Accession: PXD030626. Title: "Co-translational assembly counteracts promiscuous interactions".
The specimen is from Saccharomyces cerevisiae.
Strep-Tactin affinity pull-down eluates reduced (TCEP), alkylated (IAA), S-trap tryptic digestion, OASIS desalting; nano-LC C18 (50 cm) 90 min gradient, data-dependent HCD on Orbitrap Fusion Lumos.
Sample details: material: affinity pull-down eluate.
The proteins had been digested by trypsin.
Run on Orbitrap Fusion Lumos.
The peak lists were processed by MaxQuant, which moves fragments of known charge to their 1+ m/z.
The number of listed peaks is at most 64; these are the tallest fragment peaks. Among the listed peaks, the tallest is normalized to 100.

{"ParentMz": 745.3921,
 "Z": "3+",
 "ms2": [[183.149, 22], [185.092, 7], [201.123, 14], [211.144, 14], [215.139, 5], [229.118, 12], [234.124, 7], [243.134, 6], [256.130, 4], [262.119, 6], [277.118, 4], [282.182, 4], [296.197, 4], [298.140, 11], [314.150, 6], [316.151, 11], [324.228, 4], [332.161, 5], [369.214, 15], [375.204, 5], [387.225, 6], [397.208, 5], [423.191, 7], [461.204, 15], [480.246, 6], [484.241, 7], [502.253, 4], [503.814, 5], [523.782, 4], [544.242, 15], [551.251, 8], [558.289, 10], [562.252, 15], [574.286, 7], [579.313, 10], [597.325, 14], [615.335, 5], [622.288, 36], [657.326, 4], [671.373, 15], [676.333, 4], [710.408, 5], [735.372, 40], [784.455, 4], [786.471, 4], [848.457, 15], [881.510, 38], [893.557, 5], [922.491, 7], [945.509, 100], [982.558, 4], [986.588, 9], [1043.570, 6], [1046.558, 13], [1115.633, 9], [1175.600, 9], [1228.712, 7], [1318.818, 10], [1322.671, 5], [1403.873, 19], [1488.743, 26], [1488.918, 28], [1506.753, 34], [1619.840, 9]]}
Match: LDSVSILPSFETPILAQM[Oxidation]EK (0.99)
PTMs: oxidation on M18
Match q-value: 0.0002
From protein: Urea amidolyase (DUR1,2, P32528)
Position in protein: 1409-1428
Taxon: Saccharomyces cerevisiae
Order taken from the database: L1-D2, V4-S5, P8-S9, M18-K20
Interpreted peaks: 945.509 -> y8, 735.372 -> y6, 881.510 -> y8-CH4SO, 622.288 -> y5, 1506.753 -> y13, 1488.743 -> y13-H2O, 183.149 -> LP-CO internal, 848.457 -> y7, 562.252 -> PSFET internal, 461.204 -> PSFE internal, 671.373 -> y6-CH4SO, 597.325 -> b6-H2O, 211.144 -> LP internal, 201.123 -> a2, 1046.558 -> y9, 229.118 -> b2, 298.140 -> b3-H2O, 316.151 -> b3, 558.289 -> y5-CH4SO, 1619.840 -> y14, 1175.600 -> y10, 551.251 -> y4, 484.241 -> b5-H2O, 185.092 -> PS internal, 423.191 -> y3, 314.150 -> PSF-H2O internal, 387.225 -> SVSI internal, 710.408 -> b7-H2O, 1322.671 -> y11, 332.161 -> PSF internal, 397.208 -> b4-H2O, 615.335 -> b6, 982.558 -> y9-CH4SO, 523.782 -> y9^2, 277.118 -> FE internal, 502.253 -> b5, 324.228 -> ILP internal, 784.455 -> y7-CH4SO